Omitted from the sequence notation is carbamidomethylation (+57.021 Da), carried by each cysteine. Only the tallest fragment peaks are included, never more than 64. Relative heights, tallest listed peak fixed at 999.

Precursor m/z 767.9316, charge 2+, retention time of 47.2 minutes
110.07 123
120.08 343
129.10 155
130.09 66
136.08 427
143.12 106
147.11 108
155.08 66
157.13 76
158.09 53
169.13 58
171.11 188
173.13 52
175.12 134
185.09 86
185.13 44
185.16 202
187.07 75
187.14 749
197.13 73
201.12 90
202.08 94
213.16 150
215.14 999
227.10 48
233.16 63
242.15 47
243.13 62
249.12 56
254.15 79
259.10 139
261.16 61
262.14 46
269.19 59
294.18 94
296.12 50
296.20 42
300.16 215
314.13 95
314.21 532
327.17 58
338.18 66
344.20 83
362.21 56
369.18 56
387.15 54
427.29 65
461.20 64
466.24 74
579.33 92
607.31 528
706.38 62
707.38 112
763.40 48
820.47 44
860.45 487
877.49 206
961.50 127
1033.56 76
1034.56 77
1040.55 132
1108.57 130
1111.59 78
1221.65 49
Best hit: TIVIFTPGVPSEFK
Chance of being right: 0.99
PTMs: none; Formula: C74H115N15O20; Calculated monoisotopic mass: 1533.8443 Da; Mass error: +2.8 ppm; Explained intensity: 64%; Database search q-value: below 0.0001; Source protein: CinA-like protein (VSAL_I1773, B6EN47); Protein's organism: Aliivibrio salmonicida; Measured neutral mass: 1533.849 Da
Peaks accounted for:
110.07 123 ?
120.08 343 immonium F
129.10 155 y1-H2O+
130.09 66 y1-NH3+
136.08 427 ?
143.12 106 ?
147.11 108 y1+
155.08 66 int(PG)
157.13 76 ?
158.09 53 ?
169.13 58 ?
171.11 188 ?
173.13 52 ?
175.12 134 ?
185.09 86 int(PS)
185.13 44 ?
185.16 202 int(IV-CO)
187.07 75 ?
187.14 749 a2+
197.13 73 b2-H2O+
201.12 90 ?
202.08 94 ?
213.16 150 int(IV)
215.14 999 b2+
227.10 48 ?
233.16 63 int(IF-CO)
242.15 47 ?
243.13 62 ?
249.12 56 int(FT)
254.15 79 int(PGV)
259.10 139 ?
261.16 61 int(IF)
262.14 46 ?
269.19 59 ?
294.18 94 y2+
296.12 50 int(PSE-H2O)
296.20 42 b3-H2O+
300.16 215 ?
314.13 95 int(PSE)
314.21 532 b3+
327.17 58 ?
338.18 66 ?
344.20 83 int(IFT-H2O)
362.21 56 int(IFT)
369.18 56 ?
387.15 54 ?
427.29 65 b4+
461.20 64 int(PSEF)
466.24 74 ?
579.33 92 ?
607.31 528 y5+
706.38 62 y6+
707.38 112 ?
763.40 48 y7+
820.47 44 ?
860.45 487 y8+
877.49 206 ?
961.50 127 y9+
1033.56 76 ?
1034.56 77 ?
1040.55 132 ?
1108.57 130 y10+
1111.59 78 ?
1221.65 49 y11+

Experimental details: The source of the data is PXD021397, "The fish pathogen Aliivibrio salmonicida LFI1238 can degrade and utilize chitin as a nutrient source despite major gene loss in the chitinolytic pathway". Source species: Aliivibrio salmonicida LFI1238. Conditions of this sample: strain: LFI1238; medium: minimal medium with 1% beta-chitin as sole carbon source; time: mid-exponential phase. Protein digestion was performed with trypsin. The peptide ions were fragmented by HCD; the mass spectrometer was Q Exactive.